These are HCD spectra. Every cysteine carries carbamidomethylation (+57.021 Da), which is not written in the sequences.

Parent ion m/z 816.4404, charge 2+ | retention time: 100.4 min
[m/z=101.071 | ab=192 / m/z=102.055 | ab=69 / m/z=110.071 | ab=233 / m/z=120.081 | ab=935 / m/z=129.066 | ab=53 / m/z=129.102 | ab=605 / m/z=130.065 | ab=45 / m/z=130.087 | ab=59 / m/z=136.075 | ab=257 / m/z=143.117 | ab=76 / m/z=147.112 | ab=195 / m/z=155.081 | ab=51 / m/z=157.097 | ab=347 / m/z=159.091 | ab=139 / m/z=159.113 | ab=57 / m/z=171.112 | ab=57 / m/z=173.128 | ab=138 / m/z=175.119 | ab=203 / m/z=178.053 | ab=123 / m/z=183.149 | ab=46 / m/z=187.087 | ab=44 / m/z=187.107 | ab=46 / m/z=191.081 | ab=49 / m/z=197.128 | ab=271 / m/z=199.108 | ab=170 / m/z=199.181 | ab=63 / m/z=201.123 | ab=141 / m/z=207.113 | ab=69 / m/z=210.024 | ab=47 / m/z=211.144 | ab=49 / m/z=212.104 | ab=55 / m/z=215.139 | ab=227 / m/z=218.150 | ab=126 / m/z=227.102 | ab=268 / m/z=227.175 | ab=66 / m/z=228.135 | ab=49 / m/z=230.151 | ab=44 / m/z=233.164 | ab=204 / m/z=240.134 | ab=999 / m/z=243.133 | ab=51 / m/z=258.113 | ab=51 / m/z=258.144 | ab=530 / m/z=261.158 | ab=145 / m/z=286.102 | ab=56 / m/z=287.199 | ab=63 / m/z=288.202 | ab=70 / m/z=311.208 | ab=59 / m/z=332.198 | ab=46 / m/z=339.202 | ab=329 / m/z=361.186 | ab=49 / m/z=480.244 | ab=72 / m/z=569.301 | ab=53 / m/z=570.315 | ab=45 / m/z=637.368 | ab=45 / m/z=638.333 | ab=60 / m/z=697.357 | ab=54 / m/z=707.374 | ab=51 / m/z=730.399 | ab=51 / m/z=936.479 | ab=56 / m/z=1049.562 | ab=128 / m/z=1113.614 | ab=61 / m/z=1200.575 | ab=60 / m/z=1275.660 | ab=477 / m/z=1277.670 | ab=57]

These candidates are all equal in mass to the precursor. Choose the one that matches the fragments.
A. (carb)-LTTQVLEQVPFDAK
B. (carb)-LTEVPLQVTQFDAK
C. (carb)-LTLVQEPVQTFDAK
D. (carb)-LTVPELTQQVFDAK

Candidate D. Number of matched b and y ions: 5 for A, 7 for B, 5 for C and 10 for D.

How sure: highly likely
Peaks accounted for: y1 at 147.112 | y2 at 218.150 | y4 at 480.244 | y6 at 707.374 | y8 at 936.479 | y9 at 1049.562 | y11 at 1275.660 | y11^2+ at 638.333 | b1 at 157.097 | b2 at 258.144 | y1-17 at 130.087 | y2-17 at 201.123 | b2-18 at 240.134 | b3-18 at 339.202 | a1 at 129.102 | a2 at 230.151 | VP internal at 197.128 | PE-28 internal at 199.108 | LT internal at 215.139 | PE internal at 227.102 | QV internal at 228.135 | EL internal at 243.133 | immonium Q at 101.071 | immonium E at 102.055 | immonium F at 120.081